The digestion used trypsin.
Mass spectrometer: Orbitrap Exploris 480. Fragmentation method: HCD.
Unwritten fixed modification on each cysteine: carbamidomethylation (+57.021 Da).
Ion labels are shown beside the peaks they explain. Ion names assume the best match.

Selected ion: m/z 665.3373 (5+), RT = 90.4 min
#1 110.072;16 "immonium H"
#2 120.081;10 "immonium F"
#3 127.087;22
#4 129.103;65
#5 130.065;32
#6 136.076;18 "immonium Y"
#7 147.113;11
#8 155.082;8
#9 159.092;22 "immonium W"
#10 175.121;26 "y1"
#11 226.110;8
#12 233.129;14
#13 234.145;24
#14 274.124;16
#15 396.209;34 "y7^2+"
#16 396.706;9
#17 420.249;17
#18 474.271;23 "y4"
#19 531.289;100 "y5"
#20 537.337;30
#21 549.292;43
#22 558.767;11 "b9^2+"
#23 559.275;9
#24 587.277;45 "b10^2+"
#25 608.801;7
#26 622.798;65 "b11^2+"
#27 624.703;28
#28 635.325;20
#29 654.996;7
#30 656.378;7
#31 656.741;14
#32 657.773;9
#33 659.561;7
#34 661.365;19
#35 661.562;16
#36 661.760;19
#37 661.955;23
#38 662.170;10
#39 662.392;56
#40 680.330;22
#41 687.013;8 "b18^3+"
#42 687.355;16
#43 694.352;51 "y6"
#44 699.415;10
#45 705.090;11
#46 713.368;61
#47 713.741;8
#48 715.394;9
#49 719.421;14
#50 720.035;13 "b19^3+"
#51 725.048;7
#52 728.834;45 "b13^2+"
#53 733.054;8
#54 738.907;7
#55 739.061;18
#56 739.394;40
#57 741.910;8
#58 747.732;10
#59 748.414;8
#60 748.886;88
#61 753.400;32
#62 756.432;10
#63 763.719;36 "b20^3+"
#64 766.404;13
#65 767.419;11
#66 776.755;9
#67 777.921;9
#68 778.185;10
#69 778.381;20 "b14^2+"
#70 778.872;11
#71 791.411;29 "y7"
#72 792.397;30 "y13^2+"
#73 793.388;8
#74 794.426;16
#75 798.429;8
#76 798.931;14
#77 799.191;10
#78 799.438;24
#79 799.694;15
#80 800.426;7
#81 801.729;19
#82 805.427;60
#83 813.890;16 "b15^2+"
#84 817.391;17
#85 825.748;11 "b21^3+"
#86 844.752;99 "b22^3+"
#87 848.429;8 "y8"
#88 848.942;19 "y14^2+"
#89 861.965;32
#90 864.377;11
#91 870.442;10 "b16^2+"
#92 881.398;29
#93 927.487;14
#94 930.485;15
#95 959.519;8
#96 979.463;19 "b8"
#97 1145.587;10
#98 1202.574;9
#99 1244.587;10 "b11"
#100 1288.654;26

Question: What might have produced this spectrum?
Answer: TSFRATWEHGAPDVALYRVMWGPYGGIER
Confidence in the match: near certain, 99%

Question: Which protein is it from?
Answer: Collagen alpha-1(XII) chain isoform X1 (COL12A1, A0ABM5GDJ7, Pogona vitticeps), residues 1671 to 1699.